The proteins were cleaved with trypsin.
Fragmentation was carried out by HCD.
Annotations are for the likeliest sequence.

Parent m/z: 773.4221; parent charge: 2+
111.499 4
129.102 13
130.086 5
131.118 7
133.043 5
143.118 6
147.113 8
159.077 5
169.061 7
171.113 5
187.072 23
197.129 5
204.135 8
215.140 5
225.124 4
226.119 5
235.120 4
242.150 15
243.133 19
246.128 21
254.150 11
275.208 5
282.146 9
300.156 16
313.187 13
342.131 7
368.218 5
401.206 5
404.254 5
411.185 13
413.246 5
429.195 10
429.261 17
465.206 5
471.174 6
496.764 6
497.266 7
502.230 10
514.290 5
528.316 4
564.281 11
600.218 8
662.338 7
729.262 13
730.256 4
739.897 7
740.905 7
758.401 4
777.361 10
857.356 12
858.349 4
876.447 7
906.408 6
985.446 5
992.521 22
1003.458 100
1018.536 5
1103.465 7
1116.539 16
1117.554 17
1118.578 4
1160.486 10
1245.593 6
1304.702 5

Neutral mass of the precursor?
It is 1544.830 Da, since (m/z − 1.00728) × 2 gives that value.

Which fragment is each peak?
147.113 is y1+ +K, 204.135 is y2+ +G, 528.316 is y5+ +VPQ, 758.401 is y7+ +TE, 992.521 is y9+ +PH, 496.764 is y9++, 1304.702 is y13+, 242.150 is b2+ +LQ, 313.187 is b3+ +A, 1018.536 is b10+, 129.102 is y1-H2O+, 130.086 is y1-NH3+, 225.124 is b2-NH3+, 497.266 is y9++ isotope

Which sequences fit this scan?
LQAAGLPHTEVPQGK [0.99]
Looks chimeric with: EGLELPEDEEEKK, charge 2, m/z 772.87; its peaks: 187.072 is b2+, 275.208 is y2+, 300.156 is b3+, 404.254 is y3+, 662.338 is y5+, 777.361 is y6+, 906.408 is y7+, 1003.458 is y8+, 1116.539 is y9+, 1245.593 is y10+